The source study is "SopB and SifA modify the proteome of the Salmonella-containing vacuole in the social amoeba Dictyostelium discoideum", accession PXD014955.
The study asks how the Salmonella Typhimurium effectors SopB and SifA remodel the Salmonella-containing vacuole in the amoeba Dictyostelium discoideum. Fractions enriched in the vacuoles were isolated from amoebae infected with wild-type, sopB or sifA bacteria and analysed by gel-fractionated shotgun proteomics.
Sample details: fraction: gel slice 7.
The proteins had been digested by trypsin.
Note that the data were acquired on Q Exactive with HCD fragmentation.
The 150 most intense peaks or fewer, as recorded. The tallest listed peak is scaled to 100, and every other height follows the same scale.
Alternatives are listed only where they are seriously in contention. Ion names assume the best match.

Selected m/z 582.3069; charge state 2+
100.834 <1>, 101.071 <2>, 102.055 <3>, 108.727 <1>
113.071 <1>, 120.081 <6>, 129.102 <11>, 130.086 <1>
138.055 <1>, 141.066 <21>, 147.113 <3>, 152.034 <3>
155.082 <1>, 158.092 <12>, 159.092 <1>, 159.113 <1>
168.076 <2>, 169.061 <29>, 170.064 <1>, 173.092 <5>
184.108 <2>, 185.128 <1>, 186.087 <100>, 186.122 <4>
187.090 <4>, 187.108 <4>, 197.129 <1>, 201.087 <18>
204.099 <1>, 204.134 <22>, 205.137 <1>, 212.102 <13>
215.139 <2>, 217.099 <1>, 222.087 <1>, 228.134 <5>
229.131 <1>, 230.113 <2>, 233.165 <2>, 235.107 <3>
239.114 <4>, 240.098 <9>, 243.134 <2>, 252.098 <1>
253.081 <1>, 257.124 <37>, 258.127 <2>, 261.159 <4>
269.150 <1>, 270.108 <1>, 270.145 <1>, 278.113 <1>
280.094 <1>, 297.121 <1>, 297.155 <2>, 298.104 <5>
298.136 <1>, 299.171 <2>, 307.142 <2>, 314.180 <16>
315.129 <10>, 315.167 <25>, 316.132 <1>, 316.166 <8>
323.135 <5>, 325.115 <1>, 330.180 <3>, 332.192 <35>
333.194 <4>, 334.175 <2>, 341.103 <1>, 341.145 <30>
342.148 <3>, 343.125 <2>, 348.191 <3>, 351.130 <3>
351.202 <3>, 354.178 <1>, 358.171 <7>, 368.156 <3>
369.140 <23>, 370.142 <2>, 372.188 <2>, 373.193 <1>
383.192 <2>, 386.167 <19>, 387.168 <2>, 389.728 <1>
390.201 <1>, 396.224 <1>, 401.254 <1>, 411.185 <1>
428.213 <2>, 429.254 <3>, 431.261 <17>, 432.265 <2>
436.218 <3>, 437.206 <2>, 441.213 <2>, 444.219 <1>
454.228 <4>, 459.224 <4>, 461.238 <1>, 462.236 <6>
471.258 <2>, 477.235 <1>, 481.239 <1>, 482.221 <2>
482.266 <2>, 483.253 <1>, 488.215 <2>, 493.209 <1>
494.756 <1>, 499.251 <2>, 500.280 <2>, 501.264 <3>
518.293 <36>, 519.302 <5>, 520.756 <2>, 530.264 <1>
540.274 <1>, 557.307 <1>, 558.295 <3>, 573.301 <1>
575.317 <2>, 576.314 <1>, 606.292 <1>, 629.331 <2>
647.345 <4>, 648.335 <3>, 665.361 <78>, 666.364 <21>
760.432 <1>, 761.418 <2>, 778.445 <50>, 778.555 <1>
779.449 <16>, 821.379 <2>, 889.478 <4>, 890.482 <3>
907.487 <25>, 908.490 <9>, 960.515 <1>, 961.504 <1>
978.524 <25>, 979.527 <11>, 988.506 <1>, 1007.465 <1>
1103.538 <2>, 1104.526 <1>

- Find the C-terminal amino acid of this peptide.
  Residue: lysine (K).

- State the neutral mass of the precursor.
  The m/z less the proton mass (1.00728), all multiplied by 2, is 1162.599 Da.

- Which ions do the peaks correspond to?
  147.11 y1, 204.13 y2, 332.19 y3, 431.26 y4, 518.29 y5, 665.36 y6, 778.45 y7, 389.73 y7(2+), 907.49 y8, 978.52 y9, 186.09 b2, 257.12 b3, 386.17 b4, 499.25 b5, 129.10 y1-H2O, 130.09 y1-NH3, 186.12 y2-H2O, 187.11 y2-NH3, 314.18 y3-H2O, 315.17 y3-NH3, 500.28 y5-H2O, 501.26 y5-NH3, 647.35 y6-H2O, 648.34 y6-NH3, 760.43 y7-H2O, 761.42 y7-NH3, 889.48 y8-H2O, 960.52 y9-H2O, 961.50 y9-NH3, 168.08 b2-H2O, 169.06 b2-NH3, 239.11 b3-H2O, 240.10 b3-NH3, 368.16 b4-H2O, 369.14 b4-NH3, 481.24 b5-H2O, 482.22 b5-NH3, 158.09 a2, 229.13 a3, 358.17 a4, 471.26 a5, 573.30 prec-H2O(2+), 173.09 internal AE-CO, 201.09 internal AE, 215.14 internal EI-CO, 217.10 internal FS-H2O, 228.13 internal VQ, 233.17 internal IF-CO, 235.11 internal FS, 243.13 internal EI, 261.16 internal IF, 297.12 internal NAE-H2O, 315.13 internal NAE, 316.17 internal FSV-H2O, 330.18 internal IFS-H2O, 334.18 internal FSV, 348.19 internal IFS, 372.19 internal SVQG, 390.20 internal EIF, 428.21 internal NAEI, 461.24 internal AEIF, 462.24 internal FSVQ, 477.24 internal EIFS, 101.07 imm. Q, 102.06 imm. E, 120.08 imm. F, 170.06 b2-NH3 iso1, 187.09 b2 iso1, 205.14 y2 iso1, 258.13 b3 iso1, 316.13 internal NAE iso1, 333.19 y3 iso1, 370.14 b4-NH3 iso1, 373.19 internal SVQG iso1, 387.17 b4 iso1, 432.27 y4 iso1, 666.36 y6 iso1, 779.45 y7 iso1, 890.48 y8-H2O iso1, 908.49 y8 iso1, 979.53 y9 iso1

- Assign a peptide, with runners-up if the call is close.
  ANAEIFSVQGK
Conf.: 0.99

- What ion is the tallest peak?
  At m/z 186.087: b2, corresponding to the first 2 residues (AN), charge 1+.

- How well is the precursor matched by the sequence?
  Against the calculated m/z of 582.3064, the error is +0.9 ppm.

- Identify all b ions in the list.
  b2, b3, b4 and b5.

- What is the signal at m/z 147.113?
  At m/z 147.113 the ion is y1, which denotes the last residue (K), charge 1+.